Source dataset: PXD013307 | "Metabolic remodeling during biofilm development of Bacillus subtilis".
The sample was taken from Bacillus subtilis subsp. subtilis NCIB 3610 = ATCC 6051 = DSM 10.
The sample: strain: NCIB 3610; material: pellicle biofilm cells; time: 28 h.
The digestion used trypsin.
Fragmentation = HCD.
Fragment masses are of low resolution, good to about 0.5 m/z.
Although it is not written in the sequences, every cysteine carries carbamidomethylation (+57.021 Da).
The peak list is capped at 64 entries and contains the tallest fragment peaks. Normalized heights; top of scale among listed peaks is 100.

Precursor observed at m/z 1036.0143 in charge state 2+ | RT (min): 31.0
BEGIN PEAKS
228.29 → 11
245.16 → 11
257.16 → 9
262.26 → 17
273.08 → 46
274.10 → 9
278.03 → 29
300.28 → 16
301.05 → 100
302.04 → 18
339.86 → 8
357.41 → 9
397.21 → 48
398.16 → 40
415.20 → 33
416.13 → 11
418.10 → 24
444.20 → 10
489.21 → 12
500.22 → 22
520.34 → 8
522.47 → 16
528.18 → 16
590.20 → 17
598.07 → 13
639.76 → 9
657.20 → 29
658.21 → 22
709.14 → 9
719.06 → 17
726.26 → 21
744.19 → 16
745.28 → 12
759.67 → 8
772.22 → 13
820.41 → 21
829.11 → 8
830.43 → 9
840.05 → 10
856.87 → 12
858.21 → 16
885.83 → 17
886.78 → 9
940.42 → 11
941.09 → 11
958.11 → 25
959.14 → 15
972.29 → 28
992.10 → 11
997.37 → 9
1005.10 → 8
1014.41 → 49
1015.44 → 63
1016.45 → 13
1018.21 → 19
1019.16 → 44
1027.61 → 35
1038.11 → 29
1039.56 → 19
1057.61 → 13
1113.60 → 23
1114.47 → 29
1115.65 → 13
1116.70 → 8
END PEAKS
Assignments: {"y(2)": 262.26, "a(2)": 273.08, "b(2)": 301.05, "b(3)-H2O": 397.21, "b(3)": 415.20, "b(3) isotope": 416.13, "y(4)": 418.10, "y(5)": 489.21, "a(4)": 500.22, "b(9)-H2O++": 520.34, "b(4)": 528.18, "y(6)": 590.20, "b(5)": 657.20, "b(6)-H2O": 726.26, "b(6)": 744.19, "y(8)": 820.41, "y(17)++": 885.83, "b(8)-H2O or y(9)-NH3": 940.42, "y(10)-NH3": 997.37, "y(10)": 1014.41, "b(9)": 1057.61, "y(11)": 1113.60, "b(10)": 1114.47, "b(10) isotope": 1115.65}
Peptide: HYNIESITVGHTETAGVSR, firm, 99%
PTMs: none; Formula: C88H139N27O31; Calculated monoisotopic mass: 2070.0130 Da; Precursor mass error: +0.5 ppm; Explained intensity: 47%; Backbone bonds with an ion: 13 of 18; Source protein: Acetolactate synthase small subunit (ilvH, P37252); Organism: Bacillus subtilis; Order not fixed by the main ion series: H1-Y2, I7-T8, T12-E13, G16-V17, S18-R19